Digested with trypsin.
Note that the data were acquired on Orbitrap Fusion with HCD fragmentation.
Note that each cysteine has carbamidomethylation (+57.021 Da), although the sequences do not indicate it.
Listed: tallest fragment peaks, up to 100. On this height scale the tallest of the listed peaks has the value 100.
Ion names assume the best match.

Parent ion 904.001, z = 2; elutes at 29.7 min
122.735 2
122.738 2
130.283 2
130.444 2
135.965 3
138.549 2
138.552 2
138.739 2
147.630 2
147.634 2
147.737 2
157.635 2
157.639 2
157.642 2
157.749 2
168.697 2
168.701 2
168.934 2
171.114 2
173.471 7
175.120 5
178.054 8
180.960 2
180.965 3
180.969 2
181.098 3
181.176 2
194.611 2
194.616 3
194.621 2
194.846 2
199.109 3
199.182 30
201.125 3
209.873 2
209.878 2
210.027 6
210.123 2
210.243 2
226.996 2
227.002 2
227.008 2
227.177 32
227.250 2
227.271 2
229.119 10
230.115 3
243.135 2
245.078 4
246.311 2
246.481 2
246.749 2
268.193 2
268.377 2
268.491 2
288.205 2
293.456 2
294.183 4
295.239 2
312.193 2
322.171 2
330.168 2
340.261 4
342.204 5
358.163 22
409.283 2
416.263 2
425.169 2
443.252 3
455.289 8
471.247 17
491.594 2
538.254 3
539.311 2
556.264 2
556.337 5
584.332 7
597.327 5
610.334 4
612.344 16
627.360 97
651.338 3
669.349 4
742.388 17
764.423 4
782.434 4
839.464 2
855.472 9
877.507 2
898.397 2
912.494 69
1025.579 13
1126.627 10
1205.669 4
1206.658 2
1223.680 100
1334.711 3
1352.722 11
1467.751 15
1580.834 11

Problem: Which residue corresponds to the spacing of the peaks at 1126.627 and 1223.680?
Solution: With a residue mass of 97.053, proline (P) matches the gap of 97.053.

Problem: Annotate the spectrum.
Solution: IG internal 171.114; y1 175.120; PT-H2O internal 181.098; PT internal 199.109; a2 199.182; LD-CO internal 201.125; b2 227.177; LD internal 229.119; DE internal 245.078; y2 288.205; PTI-H2O internal 294.183; PTI internal 312.193; b3 340.261; ILD internal 342.204; LDE internal 358.163; y3 416.263; b4 455.289; ILDE internal 471.247; a5 556.337; b5 584.332; PTIGLD internal 597.327; y5-NH3 610.334; y11++ 612.344; y5 627.360; y6 742.388; b7-H2O 764.423; b7 782.434; y7 855.472; b8-H2O 877.507; y8 912.494; y9 1025.579; y10 1126.627; y11-H2O 1205.669; y11-NH3 1206.658; y11 1223.680; y12-H2O 1334.711; y12 1352.722; y13 1467.751; y14 1580.834

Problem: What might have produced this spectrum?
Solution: LILDEPTIGLDPNQIR (very strong, 99%)

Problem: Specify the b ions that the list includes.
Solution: b2, b3, b4, b5 and b7.

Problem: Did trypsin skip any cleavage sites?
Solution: Zero missed sites.